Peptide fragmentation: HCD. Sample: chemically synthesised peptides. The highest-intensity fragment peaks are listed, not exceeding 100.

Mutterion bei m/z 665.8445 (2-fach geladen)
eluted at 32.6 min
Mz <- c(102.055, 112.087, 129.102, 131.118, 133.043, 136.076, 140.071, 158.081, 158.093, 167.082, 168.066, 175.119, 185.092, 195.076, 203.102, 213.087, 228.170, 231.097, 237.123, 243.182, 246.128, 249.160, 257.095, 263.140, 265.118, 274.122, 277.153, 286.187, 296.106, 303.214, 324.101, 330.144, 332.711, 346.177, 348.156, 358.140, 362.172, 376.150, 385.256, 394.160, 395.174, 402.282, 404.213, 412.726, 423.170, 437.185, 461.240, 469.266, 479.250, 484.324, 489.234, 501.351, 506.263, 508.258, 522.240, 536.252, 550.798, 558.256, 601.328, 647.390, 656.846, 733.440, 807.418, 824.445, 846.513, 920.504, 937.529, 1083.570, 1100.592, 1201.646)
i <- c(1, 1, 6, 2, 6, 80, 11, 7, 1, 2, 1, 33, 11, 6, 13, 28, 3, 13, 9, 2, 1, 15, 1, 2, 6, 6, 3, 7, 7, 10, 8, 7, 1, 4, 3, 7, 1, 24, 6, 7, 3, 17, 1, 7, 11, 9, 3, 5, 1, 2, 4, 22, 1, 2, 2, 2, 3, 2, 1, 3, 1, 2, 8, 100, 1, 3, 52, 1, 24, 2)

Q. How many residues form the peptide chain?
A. Residue count: 10.

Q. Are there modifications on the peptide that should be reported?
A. Yes, as follows: carbamidomethylation on C5.

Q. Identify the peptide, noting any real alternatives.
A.
#1 ETYLC[Carbamidomethyl]YVVKR (0.99)

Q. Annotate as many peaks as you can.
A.
102.055,a1
112.087,R-NH3 immonium
133.043,C(cam) immonium
136.076,Y immonium
158.093,y1-NH3
175.119,y1
203.102,a2
213.087,b2-H2O
228.170,int(VK)
231.097,b2
237.123,int(TY-CO)
246.128,int(LC[Carbamidomethyl]-CO)
249.160,int(YL-CO)
263.140,int(YV)
265.118,int(TY)
274.122,int(LC[Carbamidomethyl])
277.153,int(YL)
286.187,y2-NH3
296.106,int(C[Carbamidomethyl]Y-CO)
303.214,y2
324.101,int(C[Carbamidomethyl]Y)
332.711,y5 2+
376.150,b3-H2O
385.256,y3-NH3
394.160,b3
402.282,y3
404.213,y6-NH3 2+
412.726,y6 2+
423.170,int(C[Carbamidomethyl]YV)
437.185,int(YLC[Carbamidomethyl])
469.266,y7 2+
484.324,y4-NH3
489.234,b4-H2O
501.351,y4
522.240,int(C[Carbamidomethyl]YVV)
536.252,int(LC[Carbamidomethyl]YV)
550.798,y8 2+
601.328,y9 2+
647.390,y5-NH3
656.846,parent-H2O 2+
807.418,y6-NH3
824.445,y6
920.504,y7-NH3
937.529,y7
1083.570,y8-NH3
1100.592,y8
1201.646,y9

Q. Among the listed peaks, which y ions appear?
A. y1, y2, y3, y4, y5, y6, y7, y8 and y9.